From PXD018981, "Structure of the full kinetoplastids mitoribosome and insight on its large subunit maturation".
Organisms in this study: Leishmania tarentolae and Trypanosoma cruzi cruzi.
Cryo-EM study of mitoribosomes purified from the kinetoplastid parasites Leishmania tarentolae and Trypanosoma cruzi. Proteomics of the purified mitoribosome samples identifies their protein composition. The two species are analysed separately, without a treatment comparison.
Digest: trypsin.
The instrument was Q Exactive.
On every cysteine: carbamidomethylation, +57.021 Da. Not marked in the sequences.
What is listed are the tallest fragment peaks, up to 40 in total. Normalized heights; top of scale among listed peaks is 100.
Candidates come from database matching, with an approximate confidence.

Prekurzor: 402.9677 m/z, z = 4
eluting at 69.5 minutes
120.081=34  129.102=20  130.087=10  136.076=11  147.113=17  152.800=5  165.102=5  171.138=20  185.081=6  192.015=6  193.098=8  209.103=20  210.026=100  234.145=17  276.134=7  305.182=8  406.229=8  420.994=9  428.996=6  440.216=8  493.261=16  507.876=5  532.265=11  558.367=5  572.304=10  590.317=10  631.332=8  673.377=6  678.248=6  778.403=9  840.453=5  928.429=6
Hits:
1) AHVSHVFQLPSTASK 99%
Formula: C72H113N21O21 | Calculated mass: 1607.8420 Da | Mass error: -0.2 ppm | Share of listed intensity explained: 49% | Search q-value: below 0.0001 | Taxon: Leishmania tarentolae | Observed mass: 1607.842 Da | Residues the ladder does not order: A1-H2, V3-H5, Q8-L9
Ions assigned:
Imm-F	120.081
y1-H2O	129.102
b2	209.103
y1	147.113
y2	234.145
y5	493.261
b5	532.265
y1-NH3	130.087
y6-H2O	572.304
y6	590.317
b7	778.403
b6	631.332
y3	305.182
y4	406.229
internal FQ	276.134